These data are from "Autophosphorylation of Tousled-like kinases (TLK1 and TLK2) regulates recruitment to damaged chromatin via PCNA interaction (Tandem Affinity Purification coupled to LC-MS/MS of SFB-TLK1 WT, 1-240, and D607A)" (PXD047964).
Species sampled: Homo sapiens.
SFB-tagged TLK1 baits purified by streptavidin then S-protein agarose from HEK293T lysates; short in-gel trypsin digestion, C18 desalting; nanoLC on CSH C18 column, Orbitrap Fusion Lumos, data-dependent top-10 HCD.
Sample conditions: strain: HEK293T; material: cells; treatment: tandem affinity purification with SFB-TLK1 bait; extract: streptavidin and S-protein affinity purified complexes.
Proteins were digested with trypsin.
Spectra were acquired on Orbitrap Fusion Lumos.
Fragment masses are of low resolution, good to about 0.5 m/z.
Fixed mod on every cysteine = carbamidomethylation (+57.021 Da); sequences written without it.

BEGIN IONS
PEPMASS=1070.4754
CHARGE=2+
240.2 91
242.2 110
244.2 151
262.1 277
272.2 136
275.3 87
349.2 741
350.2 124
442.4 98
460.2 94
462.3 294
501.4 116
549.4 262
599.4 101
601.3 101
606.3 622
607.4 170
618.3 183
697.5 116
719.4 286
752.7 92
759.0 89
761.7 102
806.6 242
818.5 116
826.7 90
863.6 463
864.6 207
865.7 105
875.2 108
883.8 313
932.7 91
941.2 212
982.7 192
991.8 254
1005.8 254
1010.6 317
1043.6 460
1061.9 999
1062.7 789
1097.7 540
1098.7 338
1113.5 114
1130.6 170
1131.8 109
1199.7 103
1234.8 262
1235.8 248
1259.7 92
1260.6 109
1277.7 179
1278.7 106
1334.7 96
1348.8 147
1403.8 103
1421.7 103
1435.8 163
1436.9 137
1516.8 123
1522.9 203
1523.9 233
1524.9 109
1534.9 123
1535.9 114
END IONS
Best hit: ASTN[Deamidated]NESSNHSFGSLGSLSDK
Conf.: 0.60
Runners-up: ASTNN[Deamidated]ESSNHSFGSLGSLSDK [0.35]
These differ only in where the modification sits.
From protein: Serine/threonine-protein kinase tousled-like 1 (TLK1, Q9UKI8)
Position in protein: 87-107
Taxon: Homo sapiens
Neutral mass: 2138.936 Da
Matched peaks for the first candidate: b3-H2O 242.2; y2-H2O 244.2; y2 262.1; y3 349.2; y3 13C 350.2; y4 462.3; y5 549.4; b6-NH3 601.3; y6 606.3; y6 13C 607.4; b6 618.3; y7 719.4; y8 806.6; y16(2+) 826.7; y9 863.6; y9 13C 864.6; y17(2+) 883.8; y18(2+) 941.2; y19(2+) 991.8; y10 1010.6; b10 1043.6; precursor-H2O(2+) 1061.9; y11 1097.7; y11 13C 1098.7; b11-NH3 1113.5; b11 1130.6; b11 13C 1131.8; y12 1234.8; y12 13C 1235.8; b12-H2O 1259.7; b12-NH3 1260.6; b12 1277.7; b12 13C 1278.7; b13 1334.7; y13 1348.8; b14 1421.7; y14 1435.8; y14 13C 1436.9; b15-H2O 1516.8; y15 1522.9; y15 13C 1523.9